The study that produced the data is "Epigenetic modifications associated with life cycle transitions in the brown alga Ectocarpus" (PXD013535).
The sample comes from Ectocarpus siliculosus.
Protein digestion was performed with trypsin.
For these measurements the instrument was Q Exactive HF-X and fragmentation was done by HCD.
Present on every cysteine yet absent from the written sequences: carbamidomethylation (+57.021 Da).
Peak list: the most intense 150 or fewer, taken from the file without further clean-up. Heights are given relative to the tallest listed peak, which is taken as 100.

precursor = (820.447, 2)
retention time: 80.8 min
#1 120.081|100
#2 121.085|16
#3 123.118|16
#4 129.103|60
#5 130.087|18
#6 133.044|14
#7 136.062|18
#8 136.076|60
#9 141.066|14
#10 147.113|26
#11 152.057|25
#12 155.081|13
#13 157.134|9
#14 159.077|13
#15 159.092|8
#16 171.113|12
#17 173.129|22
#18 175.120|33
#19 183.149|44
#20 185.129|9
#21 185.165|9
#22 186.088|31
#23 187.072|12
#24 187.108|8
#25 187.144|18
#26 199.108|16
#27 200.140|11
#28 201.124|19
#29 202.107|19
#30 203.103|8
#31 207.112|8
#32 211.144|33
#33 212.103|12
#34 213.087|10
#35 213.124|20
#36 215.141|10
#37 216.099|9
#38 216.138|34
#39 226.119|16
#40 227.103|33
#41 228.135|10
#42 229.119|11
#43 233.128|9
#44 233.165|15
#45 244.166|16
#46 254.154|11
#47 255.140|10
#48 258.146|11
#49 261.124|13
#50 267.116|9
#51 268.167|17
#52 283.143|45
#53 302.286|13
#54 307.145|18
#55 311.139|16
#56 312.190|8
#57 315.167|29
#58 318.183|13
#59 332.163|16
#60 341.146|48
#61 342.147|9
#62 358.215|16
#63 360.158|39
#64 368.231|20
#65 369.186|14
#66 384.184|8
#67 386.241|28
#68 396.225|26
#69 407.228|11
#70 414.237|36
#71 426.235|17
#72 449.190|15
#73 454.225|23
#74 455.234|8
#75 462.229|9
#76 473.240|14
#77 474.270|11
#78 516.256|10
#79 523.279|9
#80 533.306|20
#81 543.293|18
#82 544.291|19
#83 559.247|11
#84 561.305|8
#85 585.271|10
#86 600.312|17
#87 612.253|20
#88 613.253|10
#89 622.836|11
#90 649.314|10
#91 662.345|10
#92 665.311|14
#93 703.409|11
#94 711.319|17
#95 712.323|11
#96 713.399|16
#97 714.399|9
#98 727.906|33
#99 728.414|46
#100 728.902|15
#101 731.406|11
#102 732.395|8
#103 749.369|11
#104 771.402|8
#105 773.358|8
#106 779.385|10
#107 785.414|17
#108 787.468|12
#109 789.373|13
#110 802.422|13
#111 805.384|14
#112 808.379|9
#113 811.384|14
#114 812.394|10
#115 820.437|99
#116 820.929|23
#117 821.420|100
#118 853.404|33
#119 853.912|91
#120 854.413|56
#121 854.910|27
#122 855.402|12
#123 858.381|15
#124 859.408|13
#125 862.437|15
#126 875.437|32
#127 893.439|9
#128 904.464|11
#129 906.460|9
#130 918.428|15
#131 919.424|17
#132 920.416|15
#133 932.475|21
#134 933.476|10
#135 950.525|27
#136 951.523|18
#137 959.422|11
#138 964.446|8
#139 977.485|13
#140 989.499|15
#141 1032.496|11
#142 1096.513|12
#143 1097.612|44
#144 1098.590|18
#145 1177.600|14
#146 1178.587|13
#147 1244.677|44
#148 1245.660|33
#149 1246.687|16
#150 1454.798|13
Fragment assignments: y1 = 147.11; y6 = 787.47; y7 = 950.53; y8 = 1097.61; y9 = 1244.68; y9^2+ = 622.84; y11 = 1454.80; y11^2+ = 727.91; b2 = 186.09; b3 = 283.14; b4 = 396.23; b5 = 543.29; y1-18 = 129.10; y1-17 = 130.09; y2-18 = 258.15; b8-18 = 964.45; a4 = 368.23; int PLF = 358.22; imm F = 120.08; imm Y = 136.08; imm F M+1 = 121.09; y11^2+ M+1 = 728.41; y7 M+1 = 951.52
Proposed peptides:
1. ANPLFFYELLREK | firm, 99%
Molecular formula: C79H118N18O20; Calculated monoisotopic mass: 1638.8770 Da; Explained intensity: 24%; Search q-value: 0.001; From protein: Uncharacterized protein ycf16 (ycf16, D1J705); Location: 122-134; Neutral mass: 1638.879 Da; Order not shown by the fragments: A1-N2, E8-E12